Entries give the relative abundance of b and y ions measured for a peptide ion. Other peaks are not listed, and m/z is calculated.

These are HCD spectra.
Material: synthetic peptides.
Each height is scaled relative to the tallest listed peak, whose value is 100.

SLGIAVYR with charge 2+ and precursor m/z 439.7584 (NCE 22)
175.12 [0.96%] y1
201.12 [30.20%] b2
254.65 [0.26%] y4(2+)
258.14 [15.34%] b3
311.19 [0.96%] y5(2+)
338.18 [3.06%] y2
339.70 [1.13%] y6(2+)
371.23 [6.36%] b4
396.24 [2.60%] y7(2+)
437.25 [7.51%] y3
442.27 [1.45%] b5
508.29 [43.97%] y4
541.33 [0.35%] b6
621.37 [6.95%] y5
678.39 [100.00%] y6
791.48 [0.62%] y7

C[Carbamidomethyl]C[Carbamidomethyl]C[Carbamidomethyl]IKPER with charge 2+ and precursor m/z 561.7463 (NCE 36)
175.12 [100.00%] y1
321.07 [37.30%] b2
401.21 [73.39%] y3
481.10 [33.03%] b3
481.73 [18.59%] y7(2+)
529.31 [52.93%] y4
642.39 [34.28%] y5
802.42 [45.78%] y6

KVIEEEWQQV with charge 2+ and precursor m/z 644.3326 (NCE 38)
118.09 [36.21%] y1
228.17 [14.50%] b2
246.14 [35.79%] y2
341.25 [39.63%] b3
470.30 [17.22%] b4
599.34 [38.83%] b5
728.38 [100.00%] b6
914.46 [41.60%] b7
1042.52 [27.60%] b8

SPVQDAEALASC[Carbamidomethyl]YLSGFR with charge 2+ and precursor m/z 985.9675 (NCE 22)
175.12 [12.45%] y1
185.09 [2.07%] b2
284.16 [10.14%] b3
322.19 [2.77%] y2
379.21 [22.80%] y3
412.22 [18.70%] b4
466.24 [34.13%] y4
527.25 [15.22%] b5
579.32 [12.35%] y5
598.28 [18.14%] b6
727.33 [32.23%] b7
742.39 [13.79%] y6
780.36 [3.36%] y14(2+)
798.36 [38.60%] b8
844.39 [18.14%] y15(2+)
893.93 [12.77%] y16(2+)
902.42 [21.81%] y7
911.45 [51.27%] b9
942.45 [7.78%] y17(2+)
982.48 [42.29%] b10
989.45 [80.91%] y8
1060.49 [100.00%] y9
1069.52 [10.29%] b11
1173.57 [46.24%] y10
1229.55 [3.32%] b12
1244.61 [48.17%] y11
1373.65 [24.41%] y12
1392.61 [3.21%] b13
1444.69 [17.86%] y13
1505.69 [16.00%] b14
1559.72 [28.47%] y14
1592.73 [10.08%] b15
1687.77 [12.41%] y15
1796.82 [3.89%] b17

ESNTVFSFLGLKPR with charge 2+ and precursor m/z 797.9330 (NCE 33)
175.12 [3.70%] y1
217.08 [3.52%] b2
272.17 [21.64%] y2
331.12 [5.53%] b3
400.27 [13.29%] y3
415.77 [0.74%] y7(2+)
432.17 [17.75%] b4
513.35 [3.38%] y4
531.24 [5.30%] b5
532.82 [5.99%] y9(2+)
570.37 [24.33%] y5
582.35 [2.03%] y10(2+)
632.87 [3.51%] y11(2+)
678.31 [1.36%] b6
683.46 [14.73%] y6
689.90 [4.85%] y12(2+)
733.41 [2.74%] y13(2+)
765.34 [0.71%] b7
830.52 [16.48%] y7
912.41 [20.26%] b8
917.56 [43.90%] y8
1025.49 [15.70%] b9
1064.63 [100.00%] y9
1163.69 [22.89%] y10
1264.74 [6.73%] y11
1378.78 [1.55%] y12

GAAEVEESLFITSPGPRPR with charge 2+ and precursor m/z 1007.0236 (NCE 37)
129.07 [26.81%] b2
175.12 [85.50%] y1
200.10 [100.00%] b3
272.17 [44.73%] y2
329.15 [71.14%] b4
664.38 [49.46%] y12(2+)
679.40 [62.65%] y6
728.90 [46.31%] y13(2+)
867.48 [47.36%] y8
1127.63 [38.06%] y10